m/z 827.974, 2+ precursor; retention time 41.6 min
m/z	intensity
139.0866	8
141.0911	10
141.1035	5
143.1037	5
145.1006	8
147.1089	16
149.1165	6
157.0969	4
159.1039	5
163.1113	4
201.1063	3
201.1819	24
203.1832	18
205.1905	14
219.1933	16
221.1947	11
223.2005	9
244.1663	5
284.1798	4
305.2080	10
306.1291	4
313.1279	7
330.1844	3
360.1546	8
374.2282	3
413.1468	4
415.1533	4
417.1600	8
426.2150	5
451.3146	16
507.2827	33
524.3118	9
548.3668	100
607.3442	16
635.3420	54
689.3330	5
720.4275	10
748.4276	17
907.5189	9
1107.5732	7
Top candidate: [iTRAQ8plex]-W[Oxidation]QIPFDPK[iTRAQ8plex]
Match confidence: very likely
Other contenders: none
Calculated mass: 1653.9340 Da | Cleavages seen: 5 of 7 | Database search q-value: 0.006 | Organism: Capra hircus | Measured neutral mass: 1653.933 Da | Residues the ladder does not order: P4-D6
Peak annotations:
| m/z | ion |
|---|---|
| 548.3668 | y2 |
| 635.3420 | b2 |
| 507.2827 | b1 |
| 748.4276 | b3 |
| 607.3442 | a2 |
| 451.3146 | y1 |
| 720.4275 | a3 |
| 907.5189 | y5 |
| 360.1546 | internal-PFD |
| 1107.5732 | b6 |

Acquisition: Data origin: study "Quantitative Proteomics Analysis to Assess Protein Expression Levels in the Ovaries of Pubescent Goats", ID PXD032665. Sample from Capra hircus. Digestion: trypsin. Note that the instrument was Q Exactive HF.